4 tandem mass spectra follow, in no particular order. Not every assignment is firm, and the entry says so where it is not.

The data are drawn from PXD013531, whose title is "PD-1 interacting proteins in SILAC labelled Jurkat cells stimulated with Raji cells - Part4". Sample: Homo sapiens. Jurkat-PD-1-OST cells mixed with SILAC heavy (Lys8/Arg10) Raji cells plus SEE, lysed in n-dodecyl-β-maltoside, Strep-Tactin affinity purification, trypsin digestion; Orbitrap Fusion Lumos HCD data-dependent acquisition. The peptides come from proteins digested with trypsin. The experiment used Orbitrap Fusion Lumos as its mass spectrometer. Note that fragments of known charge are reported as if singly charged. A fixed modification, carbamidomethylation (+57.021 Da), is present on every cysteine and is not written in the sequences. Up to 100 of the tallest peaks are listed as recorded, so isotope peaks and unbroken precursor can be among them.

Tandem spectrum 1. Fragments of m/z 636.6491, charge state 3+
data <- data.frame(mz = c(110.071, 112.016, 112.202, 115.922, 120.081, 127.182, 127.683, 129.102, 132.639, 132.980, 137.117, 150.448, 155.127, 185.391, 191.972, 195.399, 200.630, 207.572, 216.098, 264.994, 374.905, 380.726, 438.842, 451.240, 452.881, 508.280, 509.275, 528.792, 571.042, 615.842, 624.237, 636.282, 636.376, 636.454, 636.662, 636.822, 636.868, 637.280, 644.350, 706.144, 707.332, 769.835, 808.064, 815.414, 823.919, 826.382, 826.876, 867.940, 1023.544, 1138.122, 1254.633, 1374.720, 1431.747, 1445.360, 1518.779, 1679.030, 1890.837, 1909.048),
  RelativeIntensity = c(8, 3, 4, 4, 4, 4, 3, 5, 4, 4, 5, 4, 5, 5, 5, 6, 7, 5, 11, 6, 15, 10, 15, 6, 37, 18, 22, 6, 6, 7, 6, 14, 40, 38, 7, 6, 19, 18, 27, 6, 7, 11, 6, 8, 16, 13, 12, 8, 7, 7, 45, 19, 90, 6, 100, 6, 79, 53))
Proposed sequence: SSSQSGSGPSSPDSVLR(+10)PR(+10)
Posterior probability: 70%
Measured neutral mass: 1906.925 Da
Fragment matches: y11(2+) 615.842; y12(2+) 644.350; y13 1374.720; y14 1431.747; y15 1518.779; y16(2+) 823.919; y16-NH3(2+) 815.414

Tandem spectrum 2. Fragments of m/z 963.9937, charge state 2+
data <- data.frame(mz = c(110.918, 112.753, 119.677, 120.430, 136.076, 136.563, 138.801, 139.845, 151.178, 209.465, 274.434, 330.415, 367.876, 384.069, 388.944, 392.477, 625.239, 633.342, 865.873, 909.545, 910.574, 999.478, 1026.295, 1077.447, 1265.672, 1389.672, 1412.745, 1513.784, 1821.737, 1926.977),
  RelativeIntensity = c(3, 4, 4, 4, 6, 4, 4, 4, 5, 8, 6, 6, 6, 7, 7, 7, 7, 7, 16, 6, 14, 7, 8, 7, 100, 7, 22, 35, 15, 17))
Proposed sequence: EQGVTFPSGDIQEQLIR(+10)
Posterior probability: 90%
Mods: a heavy SILAC label on R17
Elemental formula: C77[13C]6H133N19[15N]4O29
Monoisotopic mass: 1925.9722 Da
Measured neutral mass: 1925.973 Da
Fragment matches: y7 909.545; y11 1265.672; y11(2+) 633.342; y12 1412.745; y13 1513.784; prec 1926.977

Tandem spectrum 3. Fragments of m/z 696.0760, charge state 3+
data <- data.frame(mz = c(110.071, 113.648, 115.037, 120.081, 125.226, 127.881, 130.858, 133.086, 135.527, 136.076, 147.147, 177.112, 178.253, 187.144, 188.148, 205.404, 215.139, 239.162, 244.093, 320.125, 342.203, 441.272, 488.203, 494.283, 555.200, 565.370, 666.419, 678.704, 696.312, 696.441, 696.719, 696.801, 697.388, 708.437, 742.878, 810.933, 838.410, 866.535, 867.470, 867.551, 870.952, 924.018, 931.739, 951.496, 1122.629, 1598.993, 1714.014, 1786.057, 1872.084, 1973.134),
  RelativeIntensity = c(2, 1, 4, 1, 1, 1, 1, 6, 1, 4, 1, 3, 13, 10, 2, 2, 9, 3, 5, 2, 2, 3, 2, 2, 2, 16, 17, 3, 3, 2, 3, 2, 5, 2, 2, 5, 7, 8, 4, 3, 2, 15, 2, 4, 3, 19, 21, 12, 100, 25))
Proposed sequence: LTSADALR(+10)PSVVSITGPLIR(+10)
Posterior probability: 80%
Measured neutral mass: 2085.206 Da
Fragment matches: y5 565.370; y6 666.419; y8 866.535; y15 1598.993; y16 1714.014; y18 1872.084; y19 1973.134; b2 215.139; a2 187.144; a2 13C 188.148

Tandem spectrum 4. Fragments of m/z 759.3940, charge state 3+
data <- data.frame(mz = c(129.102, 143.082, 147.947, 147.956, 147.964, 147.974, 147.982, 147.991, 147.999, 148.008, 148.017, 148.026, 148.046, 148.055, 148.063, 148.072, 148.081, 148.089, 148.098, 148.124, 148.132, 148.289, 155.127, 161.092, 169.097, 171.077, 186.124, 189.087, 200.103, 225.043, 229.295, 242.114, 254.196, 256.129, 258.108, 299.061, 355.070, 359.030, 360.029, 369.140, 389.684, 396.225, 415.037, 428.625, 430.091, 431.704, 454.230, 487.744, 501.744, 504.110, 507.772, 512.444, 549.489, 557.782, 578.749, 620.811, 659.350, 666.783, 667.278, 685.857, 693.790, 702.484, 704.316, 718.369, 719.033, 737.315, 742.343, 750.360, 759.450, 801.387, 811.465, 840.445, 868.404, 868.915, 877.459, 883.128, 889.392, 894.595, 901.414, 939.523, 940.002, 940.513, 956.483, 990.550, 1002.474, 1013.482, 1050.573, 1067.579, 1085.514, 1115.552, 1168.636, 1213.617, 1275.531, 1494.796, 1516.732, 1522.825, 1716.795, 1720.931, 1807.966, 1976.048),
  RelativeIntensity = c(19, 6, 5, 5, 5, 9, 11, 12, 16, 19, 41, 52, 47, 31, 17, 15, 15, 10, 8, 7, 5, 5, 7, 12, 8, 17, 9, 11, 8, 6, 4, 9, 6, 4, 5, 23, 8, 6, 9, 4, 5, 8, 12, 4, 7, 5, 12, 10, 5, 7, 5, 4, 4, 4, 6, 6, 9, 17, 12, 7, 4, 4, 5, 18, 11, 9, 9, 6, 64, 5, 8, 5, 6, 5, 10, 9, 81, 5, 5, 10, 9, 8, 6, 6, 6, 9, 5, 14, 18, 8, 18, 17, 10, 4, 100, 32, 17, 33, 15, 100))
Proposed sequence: DGKPASPTPVIVASHTANKEEK
Posterior probability: 60%
Measured neutral mass: 2275.160 Da
Fragment matches: y6 718.369; y8 956.483; y10(2+) 557.782; y11 1213.617; y14 1522.825; y16 1720.931; y17 1807.966; y18(2+) 940.002; y19 1976.048; y19(3+) 659.350; y1-H2O 129.102